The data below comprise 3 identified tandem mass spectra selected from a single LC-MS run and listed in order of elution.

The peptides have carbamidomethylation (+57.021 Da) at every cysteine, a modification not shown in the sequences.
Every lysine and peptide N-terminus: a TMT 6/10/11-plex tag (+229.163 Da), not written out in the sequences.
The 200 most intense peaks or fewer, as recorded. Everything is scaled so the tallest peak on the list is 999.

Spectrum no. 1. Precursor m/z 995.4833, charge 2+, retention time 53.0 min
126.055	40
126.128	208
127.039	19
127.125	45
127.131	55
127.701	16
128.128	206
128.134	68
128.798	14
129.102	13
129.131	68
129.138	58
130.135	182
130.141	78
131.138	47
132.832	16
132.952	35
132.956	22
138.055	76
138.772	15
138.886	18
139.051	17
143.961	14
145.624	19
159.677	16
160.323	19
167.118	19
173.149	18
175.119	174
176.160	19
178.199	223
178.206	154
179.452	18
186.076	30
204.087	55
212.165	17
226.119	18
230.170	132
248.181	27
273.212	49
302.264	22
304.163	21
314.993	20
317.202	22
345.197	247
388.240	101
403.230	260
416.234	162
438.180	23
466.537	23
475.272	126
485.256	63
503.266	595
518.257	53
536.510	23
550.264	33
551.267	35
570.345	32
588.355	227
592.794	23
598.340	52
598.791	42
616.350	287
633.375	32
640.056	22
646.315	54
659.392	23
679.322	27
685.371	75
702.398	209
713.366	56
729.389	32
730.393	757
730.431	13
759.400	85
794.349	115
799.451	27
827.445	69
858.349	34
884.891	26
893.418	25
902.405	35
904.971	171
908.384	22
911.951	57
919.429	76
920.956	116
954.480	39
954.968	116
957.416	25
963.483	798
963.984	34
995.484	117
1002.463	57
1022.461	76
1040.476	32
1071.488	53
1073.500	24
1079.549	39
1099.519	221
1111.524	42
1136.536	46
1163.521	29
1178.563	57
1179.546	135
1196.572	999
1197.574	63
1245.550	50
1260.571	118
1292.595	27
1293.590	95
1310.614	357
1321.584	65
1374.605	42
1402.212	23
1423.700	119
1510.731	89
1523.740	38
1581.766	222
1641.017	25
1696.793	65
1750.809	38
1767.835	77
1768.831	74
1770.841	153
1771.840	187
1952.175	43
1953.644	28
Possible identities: {"DASINPPM(+15.99)CLQDVER": 0.99}
Formula: C79[13C]4H137N22[15N]O29S2
Matched intensity: 69%
Neutral mass: 1988.952 Da
Fragment assignments: 126.128 [reporter ion], 127.125 [reporter ion], 127.131 [reporter ion], 128.128 [reporter ion], 128.134 [reporter ion], 129.131 [reporter ion], 129.138 [reporter ion], 130.135 [reporter ion], 130.141 [reporter ion], 131.138 [reporter ion], 175.119 [y1+], 230.170 [tag ion], 304.163 [y2+], 317.202 [a1+], 345.197 [b1+], 388.240 [a2+], 403.230 [y3+], 416.234 [b2+], 475.272 [a3+], 485.256 [b3-H2O+], 503.266 [b3+], 518.257 [y4+], 588.355 [a4+], 598.340 [b4-H2O+], 616.350 [b4+], 646.315 [y5+], 702.398 [a5+], 713.366 [b5-NH3+], 730.393 [b5+], 759.400 [y6+], 799.451 [a6+], 827.445 [b6+], 902.405 [y7-NH3+], 919.429 [y7+], 963.483 [precursor-CH4SO++], 963.984 [precursor-CH4SO++ isotope], 995.484 [precursor++], 1002.463 [y8-CH4SO+], 1099.519 [y9-CH4SO+], 1163.521 [y9+], 1196.572 [y10-CH4SO+], 1197.574 [y10-CH4SO+ isotope], 1260.571 [y10+], 1310.614 [y11-CH4SO+], 1374.605 [y11+], 1423.700 [y12-CH4SO+], 1510.731 [y13-CH4SO+], 1523.740 [b12-CH4SO+], 1581.766 [y14-CH4SO+]

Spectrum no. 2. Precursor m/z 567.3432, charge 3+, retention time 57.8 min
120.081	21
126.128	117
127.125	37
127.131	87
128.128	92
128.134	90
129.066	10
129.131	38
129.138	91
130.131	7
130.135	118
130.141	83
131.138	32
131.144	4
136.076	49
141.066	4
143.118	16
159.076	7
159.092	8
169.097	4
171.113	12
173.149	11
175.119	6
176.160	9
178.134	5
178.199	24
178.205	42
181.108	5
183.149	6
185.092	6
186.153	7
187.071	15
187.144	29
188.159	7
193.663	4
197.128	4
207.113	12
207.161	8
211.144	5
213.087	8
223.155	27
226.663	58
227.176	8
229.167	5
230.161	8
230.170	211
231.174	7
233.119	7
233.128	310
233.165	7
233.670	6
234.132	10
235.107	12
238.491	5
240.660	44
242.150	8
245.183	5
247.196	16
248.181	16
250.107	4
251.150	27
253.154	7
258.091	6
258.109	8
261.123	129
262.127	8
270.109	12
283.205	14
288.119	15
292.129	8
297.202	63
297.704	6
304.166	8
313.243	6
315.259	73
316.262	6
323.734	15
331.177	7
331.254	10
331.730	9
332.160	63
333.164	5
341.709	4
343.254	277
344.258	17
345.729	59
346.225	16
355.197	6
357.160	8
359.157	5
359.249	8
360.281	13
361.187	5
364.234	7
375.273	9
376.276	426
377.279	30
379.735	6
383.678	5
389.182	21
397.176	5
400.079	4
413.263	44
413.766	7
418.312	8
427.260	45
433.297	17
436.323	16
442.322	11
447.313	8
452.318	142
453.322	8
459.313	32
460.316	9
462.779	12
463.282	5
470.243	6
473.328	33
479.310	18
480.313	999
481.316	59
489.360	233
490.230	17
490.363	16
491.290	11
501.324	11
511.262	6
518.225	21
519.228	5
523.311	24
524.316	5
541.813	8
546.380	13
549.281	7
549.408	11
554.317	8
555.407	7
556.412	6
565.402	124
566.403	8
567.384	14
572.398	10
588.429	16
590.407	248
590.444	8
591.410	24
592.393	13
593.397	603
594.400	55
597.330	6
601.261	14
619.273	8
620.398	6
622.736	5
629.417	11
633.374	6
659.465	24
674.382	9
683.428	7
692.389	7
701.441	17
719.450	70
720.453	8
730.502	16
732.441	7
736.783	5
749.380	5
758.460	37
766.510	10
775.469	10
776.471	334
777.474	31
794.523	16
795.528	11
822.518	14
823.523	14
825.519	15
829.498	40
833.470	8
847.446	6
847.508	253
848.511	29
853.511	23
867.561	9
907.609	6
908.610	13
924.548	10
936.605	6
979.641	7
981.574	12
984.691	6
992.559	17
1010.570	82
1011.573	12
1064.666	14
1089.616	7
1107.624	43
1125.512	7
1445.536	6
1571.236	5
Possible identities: {"LHIPYAGETLK": 0.99}
Formula: C74[13C]8H132N16[15N]2O20
Matched intensity: 84%
Neutral mass: 1699.008 Da
Fragment assignments: 126.128 [reporter ion], 127.125 [reporter ion], 127.131 [reporter ion], 128.128 [reporter ion], 128.134 [reporter ion], 129.066 [internal AG], 129.131 [reporter ion], 129.138 [reporter ion], 130.131 [reporter ion], 130.135 [reporter ion], 130.141 [reporter ion], 131.138 [reporter ion], 131.144 [reporter ion], 136.076 [Imm-Y], 159.076 [internal GE-CO], 183.149 [internal IP-CO], 187.071 [internal GE], 207.113 [internal YA-CO], 211.144 [internal IP], 223.155 [internal HI-CO], 230.170 [tag ion], 231.174 [tag ion isotope], 233.128 [internal PY-CO], 234.132 [internal PY-CO isotope], 235.107 [internal YA], 240.660 [b2++], 245.183 [y2++], 251.150 [internal HI], 258.109 [internal AGE], 261.123 [internal PY], 262.127 [internal PY isotope], 270.109 [internal GET-H2O], 288.119 [internal GET], 292.129 [internal YAG], 297.202 [b3++], 297.704 [b3++ isotope], 315.259 [a1+], 316.262 [a1+ isotope], 332.160 [internal PYA], 333.164 [internal PYA isotope], 343.254 [b1+], 344.258 [b1+ isotope], 345.729 [b4++], 359.157 [internal AGET], 359.249 [y1-NH3+], 376.276 [y1+], 377.279 [y1+ isotope], 379.735 [y5-H2O++], 389.182 [internal PYAG], 427.260 [b5++], 452.318 [a2+], 453.322 [a2+ isotope], 462.779 [b6++], 463.282 [b6++ isotope], 480.313 [b2+], 481.316 [b2+ isotope], 489.360 [y2+], 490.363 [y2+ isotope], 491.290 [b7++], 518.225 [internal PYAGE], 519.228 [internal PYAGE isotope], 554.317 [y8++], 565.402 [a3+], 566.403 [a3+ isotope], 572.398 [y3-H2O+], 590.407 [y3+], 591.410 [y3+ isotope], 593.397 [b3+], 594.400 [b3+ isotope], 597.330 [b9-H2O++], 619.273 [internal PYAGET], 701.441 [y4-H2O+], 719.450 [y4+], 720.453 [y4+ isotope], 758.460 [y5-H2O+], 776.471 [y5+], 777.474 [y5+ isotope], 825.519 [a5+], 829.498 [y6-H2O+], 847.508 [y6+], 848.511 [y6+ isotope], 853.511 [b5+], 924.548 [b6+], 981.574 [b7+], 992.559 [y7-H2O+], 1010.570 [y7+], 1011.573 [y7+ isotope], 1089.616 [y8-H2O+], 1107.624 [y8+]

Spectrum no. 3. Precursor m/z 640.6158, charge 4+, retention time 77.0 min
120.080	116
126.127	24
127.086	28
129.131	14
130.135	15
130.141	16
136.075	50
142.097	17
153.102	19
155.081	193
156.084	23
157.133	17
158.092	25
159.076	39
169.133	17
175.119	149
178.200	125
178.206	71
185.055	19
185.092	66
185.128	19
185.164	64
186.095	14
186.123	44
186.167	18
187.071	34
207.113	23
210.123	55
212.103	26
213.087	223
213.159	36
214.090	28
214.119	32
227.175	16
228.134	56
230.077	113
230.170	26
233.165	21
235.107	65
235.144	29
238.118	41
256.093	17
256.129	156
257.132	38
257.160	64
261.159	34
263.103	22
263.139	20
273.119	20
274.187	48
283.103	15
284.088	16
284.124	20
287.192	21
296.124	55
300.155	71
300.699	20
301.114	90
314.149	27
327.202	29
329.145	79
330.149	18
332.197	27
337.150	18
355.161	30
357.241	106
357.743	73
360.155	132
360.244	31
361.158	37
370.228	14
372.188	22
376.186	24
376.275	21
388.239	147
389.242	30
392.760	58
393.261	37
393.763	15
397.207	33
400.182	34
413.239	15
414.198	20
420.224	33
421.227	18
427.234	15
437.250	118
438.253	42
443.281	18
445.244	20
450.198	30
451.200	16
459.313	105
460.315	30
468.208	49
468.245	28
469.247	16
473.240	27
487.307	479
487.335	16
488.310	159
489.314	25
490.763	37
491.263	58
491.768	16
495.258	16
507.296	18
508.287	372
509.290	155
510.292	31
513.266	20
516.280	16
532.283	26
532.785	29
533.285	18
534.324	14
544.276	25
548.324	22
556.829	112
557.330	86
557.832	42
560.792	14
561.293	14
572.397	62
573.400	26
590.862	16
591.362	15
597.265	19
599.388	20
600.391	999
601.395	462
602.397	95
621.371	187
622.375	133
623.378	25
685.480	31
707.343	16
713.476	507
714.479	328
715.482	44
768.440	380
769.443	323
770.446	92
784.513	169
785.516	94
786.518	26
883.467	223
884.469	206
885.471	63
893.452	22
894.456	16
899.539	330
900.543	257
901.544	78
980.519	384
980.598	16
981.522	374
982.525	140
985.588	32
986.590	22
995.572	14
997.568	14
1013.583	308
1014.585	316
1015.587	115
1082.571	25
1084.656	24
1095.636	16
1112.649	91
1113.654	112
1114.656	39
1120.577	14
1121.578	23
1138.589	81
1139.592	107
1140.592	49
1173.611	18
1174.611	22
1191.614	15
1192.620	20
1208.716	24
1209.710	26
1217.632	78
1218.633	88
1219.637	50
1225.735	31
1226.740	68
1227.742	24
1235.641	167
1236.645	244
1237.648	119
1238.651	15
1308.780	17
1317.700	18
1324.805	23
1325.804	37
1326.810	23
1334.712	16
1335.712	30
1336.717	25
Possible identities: {"GTVLLADNVIVPGTPDFLAYVR": 0.99}
Formula: C116[13C]4H192N27[15N]O33
Matched intensity: 87%
Neutral mass: 2558.434 Da
Fragment assignments: 120.080 [Imm-F], 126.127 [reporter ion], 127.086 [internal PG-CO], 129.131 [reporter ion], 130.135 [reporter ion], 130.141 [reporter ion], 136.075 [Imm-Y], 155.081 [internal PG], 156.084 [internal PG isotope], 157.133 [internal LA-CO], 158.092 [y1-NH3+], 159.076 [internal GT], 175.119 [y1+], 185.092 [internal PD-CO], 185.128 [internal LA], 185.164 [internal VL-CO], 186.095 [internal PD-CO isotope], 186.123 [internal NV-CO], 186.167 [internal VL-CO isotope], 187.071 [internal AD], 207.113 [internal AY-CO], 213.087 [internal PD], 213.159 [internal VL], 214.090 [internal PD isotope], 214.119 [internal NV], 227.175 [internal LL], 230.077 [internal DN], 230.170 [tag ion], 233.165 [internal FL-CO], 235.107 [internal AY], 235.144 [internal YV-CO], 238.118 [internal PGT-H2O], 256.129 [internal PGT], 257.132 [internal PGT isotope], 257.160 [y2-NH3+], 261.159 [internal FL], 263.103 [internal DF], 263.139 [internal YV], 274.187 [y2+], 287.192 [b1+], 300.155 [internal LAD], 301.114 [internal ADN], 327.202 [internal NVI], 329.145 [internal DNV], 330.149 [internal DNV isotope], 332.197 [internal FLA], 360.155 [internal PDF], 360.244 [a2+], 361.158 [internal PDF isotope], 370.228 [b2-H2O+], 376.186 [internal DFL], 388.239 [b2+], 389.242 [b2+ isotope], 400.182 [internal ADNV], 413.239 [internal LLAD], 414.198 [internal LADN], 420.224 [y3-NH3+], 421.227 [y3-NH3+ isotope], 437.250 [y3+], 438.253 [y3+ isotope], 459.313 [a3+], 460.315 [a3+ isotope], 468.208 [internal PGTPD], 473.240 [internal PDFL], 487.307 [b3+], 488.310 [b3+ isotope], 489.314 [b3+ 2nd isotope], 490.763 [y8++], 491.263 [y4-NH3+], 495.258 [internal FLAY], 508.287 [y4+], 509.290 [y4+ isotope], 510.292 [y4+ 2nd isotope], 532.283 [y9-H2O++], 532.785 [y9-H2O++ isotope], 533.285 [y9-H2O++ 2nd isotope], 544.276 [internal PDFLA], 560.792 [y10-H2O++], 561.293 [y10-H2O++ isotope], 572.397 [a4+], 573.400 [a4+ isotope], 600.391 [b4+], 601.395 [b4+ isotope], 602.397 [b4+ 2nd isotope], 621.371 [y5+], 622.375 [y5+ isotope], 623.378 [y5+ 2nd isotope], 685.480 [a5+], 707.343 [internal PDFLAY], 713.476 [b5+], 714.479 [b5+ isotope], 715.482 [b5+ 2nd isotope], 768.440 [y6+], 769.443 [y6+ isotope], 770.446 [y6+ 2nd isotope], 784.513 [b6+], 785.516 [b6+ isotope], 786.518 [b6+ 2nd isotope], 883.467 [y7+], 884.469 [y7+ isotope], 885.471 [y7+ 2nd isotope], 899.539 [b7+], 900.543 [b7+ isotope], 901.544 [b7+ 2nd isotope], 980.519 [y8+], 981.522 [y8+ isotope], 982.525 [y8+ 2nd isotope], 985.588 [a8+], 986.590 [a8+ isotope], 995.572 [b8-H2O+], 1013.583 [b8+], 1014.585 [b8+ isotope], 1015.587 [b8+ 2nd isotope], 1084.656 [a9+], 1112.649 [b9+], 1113.654 [b9+ isotope], 1114.656 [b9+ 2nd isotope], 1120.577 [y10-H2O+], 1138.589 [y10+], 1139.592 [y10+ isotope], 1140.592 [y10+ 2nd isotope], 1208.716 [b10-NH3+], 1209.710 [b10-NH3+ isotope], 1217.632 [y11-H2O+], 1218.633 [y11-H2O+ isotope], 1219.637 [y11-H2O+ 2nd isotope], 1225.735 [b10+], 1235.641 [y11+], 1236.645 [y11+ isotope], 1237.648 [y11+ 2nd isotope], 1238.651 [y11+ 3rd isotope], 1324.805 [b11+], 1325.804 [b11+ isotope], 1326.810 [b11+ 2nd isotope], 1334.712 [y12+]

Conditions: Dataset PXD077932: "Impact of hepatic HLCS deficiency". Sample species: Mus musculus. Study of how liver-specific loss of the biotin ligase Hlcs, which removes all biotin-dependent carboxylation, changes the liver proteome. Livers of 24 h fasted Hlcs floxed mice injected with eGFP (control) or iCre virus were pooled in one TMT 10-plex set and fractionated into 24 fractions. Experimental condition: run type: fraction series; material: liver; genotype: Hlcs floxed; time: 24 h fasted; tmt mix: eGFP-injected control and iCre-injected Hlcs liver knockout; fraction: 11. The digesting enzyme was trypsin. Instrument: Orbitrap Fusion Lumos; fragmentation: HCD.